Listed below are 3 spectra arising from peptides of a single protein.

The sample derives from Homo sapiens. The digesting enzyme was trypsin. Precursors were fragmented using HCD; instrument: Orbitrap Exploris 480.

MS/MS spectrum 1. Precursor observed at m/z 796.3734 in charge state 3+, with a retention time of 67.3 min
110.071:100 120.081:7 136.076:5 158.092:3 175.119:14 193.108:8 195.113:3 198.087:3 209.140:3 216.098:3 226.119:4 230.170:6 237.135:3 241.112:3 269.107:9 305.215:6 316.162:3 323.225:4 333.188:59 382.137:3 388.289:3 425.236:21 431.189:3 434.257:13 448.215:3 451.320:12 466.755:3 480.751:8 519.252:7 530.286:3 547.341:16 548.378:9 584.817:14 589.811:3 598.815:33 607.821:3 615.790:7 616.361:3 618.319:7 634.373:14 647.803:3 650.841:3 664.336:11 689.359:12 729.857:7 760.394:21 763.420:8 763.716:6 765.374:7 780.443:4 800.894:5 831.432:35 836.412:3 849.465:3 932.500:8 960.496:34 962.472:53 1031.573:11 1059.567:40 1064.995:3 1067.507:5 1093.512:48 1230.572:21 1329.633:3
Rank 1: [TMTpro]-ELSES[Phospho]QVHMMAAAVADGTR - 99%
Explained peaks:
110.071	imm. H
333.188	y3
962.472	y10
1093.512	y11
1059.567	b7-H3PO4
831.432	y9
960.496	b6-H3PO4
598.815	b8-H3PO4(2+)
760.394	y8
1230.572	y12
547.341	b2
175.119	y1
634.373	b3
434.257	b1
689.359	y7
664.336	b9-H3PO4(2+)
269.107	int(HM)
763.420	b4
618.319	y6
519.252	y5
765.374	b11-H3PO4(2+)
615.790	y12(2+)
729.857	b10-H3PO4(2+)
305.215	tag ion
763.716	precursor-H3PO4(3+)
800.894	b12-H3PO4(2+)
158.092	y1-NH3
448.215	y4
316.162	y3-NH3
1329.633	y13
616.361	b3-H2O
431.189	y4-NH3
836.412	b13-H3PO4(2+)
216.098	y4-NH3(2+)
237.135	int(VH)
209.140	int(VH-CO)
241.112	int(HM-CO)
647.803	b8(2+)

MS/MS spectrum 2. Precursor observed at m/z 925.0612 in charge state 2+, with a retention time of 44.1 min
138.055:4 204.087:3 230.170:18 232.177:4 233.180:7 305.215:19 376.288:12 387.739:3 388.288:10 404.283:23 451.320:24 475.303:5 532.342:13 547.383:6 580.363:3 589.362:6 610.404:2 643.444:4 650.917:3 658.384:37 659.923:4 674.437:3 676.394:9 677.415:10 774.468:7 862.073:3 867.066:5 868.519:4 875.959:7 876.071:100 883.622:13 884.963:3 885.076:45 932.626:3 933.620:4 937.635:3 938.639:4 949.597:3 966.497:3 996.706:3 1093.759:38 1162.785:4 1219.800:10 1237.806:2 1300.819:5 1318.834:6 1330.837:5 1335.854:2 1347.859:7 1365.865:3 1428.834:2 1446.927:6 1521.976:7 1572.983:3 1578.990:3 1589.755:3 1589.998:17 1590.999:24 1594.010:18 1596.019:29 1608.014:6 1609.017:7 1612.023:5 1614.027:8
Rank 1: [TMTpro]-VQGS[Phospho]PLK[TMTpro]K[TMTpro] - 99%
Explained peaks:
876.071	precursor-H3PO4(2+)
1093.759	y4
658.384	b4-H3PO4
451.320	y1
404.283	b1
305.215	tag ion
883.622	y2
532.342	b2
376.288	a1
1219.800	y6-H3PO4
1347.859	y7-H3PO4
547.383	y4(2+)
589.362	b3
1300.819	b7-H3PO4
1162.785	y5-H3PO4
868.519	b6-H3PO4
643.444	int(PLK[TMTpro])
966.497	b6
996.706	y3
650.917	b7-H3PO4(2+)
674.437	y7-H3PO4(2+)
610.404	y6-H3PO4(2+)

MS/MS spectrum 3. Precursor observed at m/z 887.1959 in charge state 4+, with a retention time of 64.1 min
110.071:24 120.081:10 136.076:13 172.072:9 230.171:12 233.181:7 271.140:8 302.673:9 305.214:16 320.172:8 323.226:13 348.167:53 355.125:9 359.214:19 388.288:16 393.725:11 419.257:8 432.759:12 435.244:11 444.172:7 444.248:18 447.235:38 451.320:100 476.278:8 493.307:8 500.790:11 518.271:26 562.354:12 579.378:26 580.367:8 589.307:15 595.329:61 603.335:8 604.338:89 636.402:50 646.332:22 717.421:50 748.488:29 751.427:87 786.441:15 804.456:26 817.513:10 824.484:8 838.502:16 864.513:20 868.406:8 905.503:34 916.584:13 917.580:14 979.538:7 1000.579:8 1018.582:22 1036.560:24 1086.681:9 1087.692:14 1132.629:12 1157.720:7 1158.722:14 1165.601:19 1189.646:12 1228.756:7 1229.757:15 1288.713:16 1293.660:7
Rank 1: [TMTpro]-NGQLSTINGVAEQDELS[Phospho]LQEGDLNGQK[TMTpro] - 99%
Explained peaks:
451.320	y1
604.338	b3
636.402	y3
717.421	b4
905.503	b6
804.456	b5
579.378	y2
1018.582	b7
1288.713	b10
305.214	tag ion
786.441	b5-H2O
562.354	y2-NH3
1189.646	b9
1132.629	b8
271.140	int(NGV)
419.257	b1
1000.579	b7-H2O
476.278	b2
444.172	int(AEQD)

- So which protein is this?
  A-kinase anchor protein 12 (AKAP12, Q02952).